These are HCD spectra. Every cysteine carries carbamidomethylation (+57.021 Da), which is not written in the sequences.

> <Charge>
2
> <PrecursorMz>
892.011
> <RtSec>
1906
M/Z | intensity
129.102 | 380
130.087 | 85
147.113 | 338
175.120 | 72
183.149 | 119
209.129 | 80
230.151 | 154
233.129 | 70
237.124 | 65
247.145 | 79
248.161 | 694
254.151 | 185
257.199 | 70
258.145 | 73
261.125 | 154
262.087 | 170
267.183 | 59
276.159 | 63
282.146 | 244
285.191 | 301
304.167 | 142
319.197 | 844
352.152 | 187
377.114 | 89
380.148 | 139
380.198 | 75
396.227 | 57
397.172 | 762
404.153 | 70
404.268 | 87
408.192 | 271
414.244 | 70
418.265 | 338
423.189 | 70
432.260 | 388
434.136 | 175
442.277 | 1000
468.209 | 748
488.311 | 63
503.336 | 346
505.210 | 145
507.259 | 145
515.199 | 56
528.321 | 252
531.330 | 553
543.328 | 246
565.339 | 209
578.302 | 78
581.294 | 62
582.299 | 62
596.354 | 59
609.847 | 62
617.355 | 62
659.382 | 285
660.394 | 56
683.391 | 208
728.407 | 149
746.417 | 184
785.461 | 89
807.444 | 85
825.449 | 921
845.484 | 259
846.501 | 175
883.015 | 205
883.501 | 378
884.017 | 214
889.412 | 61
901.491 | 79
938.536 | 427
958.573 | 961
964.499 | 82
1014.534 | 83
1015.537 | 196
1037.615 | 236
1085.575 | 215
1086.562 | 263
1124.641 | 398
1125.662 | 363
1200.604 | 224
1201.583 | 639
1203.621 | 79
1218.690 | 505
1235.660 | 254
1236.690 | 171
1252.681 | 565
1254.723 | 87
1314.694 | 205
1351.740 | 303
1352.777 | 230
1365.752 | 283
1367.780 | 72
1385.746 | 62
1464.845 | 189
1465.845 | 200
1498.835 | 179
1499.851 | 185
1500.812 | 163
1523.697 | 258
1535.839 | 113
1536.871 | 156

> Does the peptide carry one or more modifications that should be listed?
No, there is none to report.

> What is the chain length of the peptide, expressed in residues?
The peptide has 16 residues.

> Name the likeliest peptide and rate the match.
KGVFVQSVLPYFVATK
Conf.: firm, 99%

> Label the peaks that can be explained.
958.573 = b(9) | 825.449 = y(7) | 319.197 = y(3) | 248.161 = y(2) | 1252.681 = y(11) | 531.330 = b(5) | 1218.690 = b(11) | 938.536 = y(8) | 1124.641 = y(10) | 432.260 = b(4) | 129.102 = y(1)-H2O | 883.501 = p-NH3(2+) | 503.336 = a(5) | 147.113 = y(1) | 418.265 = y(4) | 1351.740 = y(12) | 285.191 = b(3) | 659.382 = b(6) | 1365.752 = b(12) | 408.192 = int. PYF | 845.484 = b(8) | 1235.660 = y(11)-NH3 | 528.321 = b(10)(2+) | 1037.615 = y(9) | 565.339 = y(5) | 683.391 = b(12)(2+) | 883.015 = p-H2O(2+) | 1465.845 = b(13)+i | 1464.845 = b(13) | 1499.851 = y(13)+i | 746.417 = b(7) | 1498.835 = y(13) | 261.125 = int. PY | 230.151 = y(2)-H2O | 728.407 = y(6) | 507.259 = int. PYFV | 304.167 = int. GVF | 1535.839 = b(14) | 404.268 = a(4) | 130.087 = y(1)-NH3 | 807.444 = y(7)-H2O | 247.145 = int. VF | 414.244 = b(4)-H2O | 257.199 = a(3) | 233.129 = int. PY-CO | 609.847 = b(11)(2+) | 267.183 = b(3)-H2O

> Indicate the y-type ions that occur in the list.
y1, y2, y3, y4, y5, y6, y7, y8, y9, y10, y11, y12 and y13.